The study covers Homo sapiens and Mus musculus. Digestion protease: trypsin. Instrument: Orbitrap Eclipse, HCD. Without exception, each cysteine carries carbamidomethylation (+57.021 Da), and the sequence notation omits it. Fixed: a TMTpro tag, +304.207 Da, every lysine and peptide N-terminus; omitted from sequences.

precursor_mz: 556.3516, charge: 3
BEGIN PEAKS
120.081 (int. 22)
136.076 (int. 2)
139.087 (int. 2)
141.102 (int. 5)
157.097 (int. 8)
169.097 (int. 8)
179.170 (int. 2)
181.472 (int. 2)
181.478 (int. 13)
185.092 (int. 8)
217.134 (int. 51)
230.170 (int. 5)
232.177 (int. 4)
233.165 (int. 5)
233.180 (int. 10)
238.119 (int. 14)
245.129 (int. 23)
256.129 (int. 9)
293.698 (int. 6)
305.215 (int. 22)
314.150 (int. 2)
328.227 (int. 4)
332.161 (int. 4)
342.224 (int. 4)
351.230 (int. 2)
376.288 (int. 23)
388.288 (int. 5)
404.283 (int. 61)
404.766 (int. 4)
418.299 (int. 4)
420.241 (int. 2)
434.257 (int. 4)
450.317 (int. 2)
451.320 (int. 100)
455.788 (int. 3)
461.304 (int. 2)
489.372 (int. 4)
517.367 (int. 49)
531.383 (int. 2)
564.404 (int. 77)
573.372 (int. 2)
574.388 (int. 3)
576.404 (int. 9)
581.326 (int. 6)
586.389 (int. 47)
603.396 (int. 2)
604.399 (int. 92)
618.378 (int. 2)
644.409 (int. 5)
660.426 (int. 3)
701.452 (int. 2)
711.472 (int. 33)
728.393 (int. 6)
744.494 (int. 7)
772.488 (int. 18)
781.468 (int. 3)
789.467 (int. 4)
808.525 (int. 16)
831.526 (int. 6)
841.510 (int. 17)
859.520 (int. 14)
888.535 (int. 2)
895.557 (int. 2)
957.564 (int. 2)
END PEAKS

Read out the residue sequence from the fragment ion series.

The precursor ion (m/z 556.3516, charge 3+) has a neutral mass of 1666.033 Da.

y series, reading in from the C-terminus, initial value water plus a proton (19.018):
y1 451.320: +432.302 = K(+304.21)
y2 564.404: +113.084 = L/I
y3 711.472: +147.068 = F
y4 808.525: +97.053 = P
y5 895.557: +87.032 = S
From the final y ion to the whole peptide (MH+): 771.48 = residues left unassigned

b-ion series, N-terminus onward, starting at 1.007 (a proton):
b1 404.283: +403.276 = V with the terminal +304.21
b2 517.367: +113.084 = L/I
b3 604.399: +87.032 = S
b4 701.452: +97.053 = P
b5 772.488: +71.036 = A
b6 859.520: +87.032 = S

The peptide assignment is VLSPASPFLK, for which the calculated mass is 1666.031 Da. Telling L from I takes more than these masses.

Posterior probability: 0.99
Interpreted peaks:
120.081	Imm-F
141.102	int PA-CO
157.097	int SP-CO
169.097	int PA
185.092	int SP
217.134	int PF-CO
238.119	int SPA-H2O
245.129	int PF
256.129	int SPA
305.215	cleaved tag
314.150	int SPF-H2O
332.161	int SPF
376.288	a1
404.283	b1
404.766	y4 2+
451.320	y1
489.372	a2
517.367	b2
564.404	y2
576.404	a3
586.389	b3-H2O
604.399	b3
701.452	b4
711.472	y3
744.494	a5
772.488	b5
808.525	y4
831.526	a6
841.510	b6-H2O
859.520	b6
895.557	y5